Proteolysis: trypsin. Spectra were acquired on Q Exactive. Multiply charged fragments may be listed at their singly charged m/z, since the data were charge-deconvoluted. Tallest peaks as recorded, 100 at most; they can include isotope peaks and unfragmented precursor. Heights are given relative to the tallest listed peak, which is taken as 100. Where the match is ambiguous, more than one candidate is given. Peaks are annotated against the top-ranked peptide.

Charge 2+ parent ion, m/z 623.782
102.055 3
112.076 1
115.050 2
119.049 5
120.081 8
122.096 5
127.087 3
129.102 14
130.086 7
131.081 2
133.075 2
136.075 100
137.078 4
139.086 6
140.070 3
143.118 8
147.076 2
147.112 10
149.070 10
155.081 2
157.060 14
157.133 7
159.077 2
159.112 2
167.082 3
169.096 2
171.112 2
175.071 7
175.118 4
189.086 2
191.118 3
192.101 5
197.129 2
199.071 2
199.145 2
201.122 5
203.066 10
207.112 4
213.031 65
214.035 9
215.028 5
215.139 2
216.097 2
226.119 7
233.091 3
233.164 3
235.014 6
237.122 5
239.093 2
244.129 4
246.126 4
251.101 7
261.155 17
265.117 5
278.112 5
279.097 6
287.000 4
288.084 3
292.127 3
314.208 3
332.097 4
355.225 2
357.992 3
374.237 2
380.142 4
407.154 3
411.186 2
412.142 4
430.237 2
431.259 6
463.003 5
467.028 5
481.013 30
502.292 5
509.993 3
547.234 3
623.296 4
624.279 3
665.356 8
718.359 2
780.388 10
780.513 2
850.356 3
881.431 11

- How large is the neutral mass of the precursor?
  Evaluating 2 × (m/z − 1.00728) gives 1245.549 Da.

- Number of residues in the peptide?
  Residue count: 11.

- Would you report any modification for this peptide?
  No, there is none to report.

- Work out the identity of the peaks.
  y1-H2O = 129.102; y1-NH3 = 130.086; immonium Y = 136.075; immonium Y iso1 = 137.078; y1 = 147.112; a2 = 175.071; b2 = 203.066; y2-NH3 = 244.129; y2 = 261.155; internal YAG = 292.127; y3 = 374.237; internal DYT = 380.142; internal DYAG = 407.154; y4 = 431.259; y5 = 502.292; y6 = 665.356; y7 = 780.388; y8 = 881.431

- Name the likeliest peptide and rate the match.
  1. SDYTDYAGINK, very strong, 99%

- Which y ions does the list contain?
  y1, y2, y3, y4, y5, y6, y7 and y8.